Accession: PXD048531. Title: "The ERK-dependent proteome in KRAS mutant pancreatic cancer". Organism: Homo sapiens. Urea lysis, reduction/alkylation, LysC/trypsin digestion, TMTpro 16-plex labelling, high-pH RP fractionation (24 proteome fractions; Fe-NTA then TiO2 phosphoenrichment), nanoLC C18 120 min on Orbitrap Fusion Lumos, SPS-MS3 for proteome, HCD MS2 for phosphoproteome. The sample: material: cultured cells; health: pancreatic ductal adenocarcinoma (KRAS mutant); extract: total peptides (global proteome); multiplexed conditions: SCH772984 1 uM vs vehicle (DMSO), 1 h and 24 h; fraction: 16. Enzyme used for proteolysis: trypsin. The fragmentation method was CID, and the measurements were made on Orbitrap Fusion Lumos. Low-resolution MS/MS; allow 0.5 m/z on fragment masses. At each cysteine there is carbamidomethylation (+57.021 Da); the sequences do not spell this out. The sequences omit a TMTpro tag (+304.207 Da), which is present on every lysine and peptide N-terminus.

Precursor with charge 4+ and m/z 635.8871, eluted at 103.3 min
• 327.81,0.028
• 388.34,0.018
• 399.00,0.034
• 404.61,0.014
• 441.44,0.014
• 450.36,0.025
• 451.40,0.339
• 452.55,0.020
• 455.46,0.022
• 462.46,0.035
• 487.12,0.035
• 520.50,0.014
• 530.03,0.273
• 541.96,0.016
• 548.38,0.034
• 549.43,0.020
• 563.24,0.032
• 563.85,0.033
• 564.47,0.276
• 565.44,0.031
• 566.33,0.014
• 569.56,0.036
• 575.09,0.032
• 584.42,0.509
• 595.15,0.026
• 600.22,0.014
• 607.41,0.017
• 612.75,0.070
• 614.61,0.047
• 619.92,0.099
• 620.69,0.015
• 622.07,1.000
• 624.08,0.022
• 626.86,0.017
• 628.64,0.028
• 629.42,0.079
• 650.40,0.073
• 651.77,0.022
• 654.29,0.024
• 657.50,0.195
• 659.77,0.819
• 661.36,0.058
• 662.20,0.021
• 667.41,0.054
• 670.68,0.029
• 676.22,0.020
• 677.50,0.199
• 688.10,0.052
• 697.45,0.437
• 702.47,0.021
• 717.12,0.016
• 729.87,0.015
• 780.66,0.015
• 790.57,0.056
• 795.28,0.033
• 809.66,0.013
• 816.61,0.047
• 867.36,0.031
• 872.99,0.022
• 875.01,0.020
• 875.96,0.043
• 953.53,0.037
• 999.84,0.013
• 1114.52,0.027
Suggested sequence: KADVDAIHEYLLLK
Confidence in the match: confident, 99%
Alternatives: n/a
Modified residues: only the fixed ones | Formula: C99[13C]21H197N21[15N]6O31 | Theoretical neutral mass: 2539.5195 Da | Mass error: -0.1 ppm | Bonds covered: 6 of 13 | Protein's organism: Homo sapiens | Measured neutral mass: 2539.519 Da | Order not shown by the fragments: K1-D5, A6-E9
Peaks accounted for:
- 451.40: y1
- 564.47: y2
- 677.50: y3
- 953.53: y5
- 702.47: y9^2+
- 530.03: b9^3+
- 875.96: b10^2+
- 584.42: b10^3+
- 622.07: b11^3+
- 659.77: b12^3+
- 697.45: b13^3+
- 452.55: y1 isotope
- 565.44: y2 isotope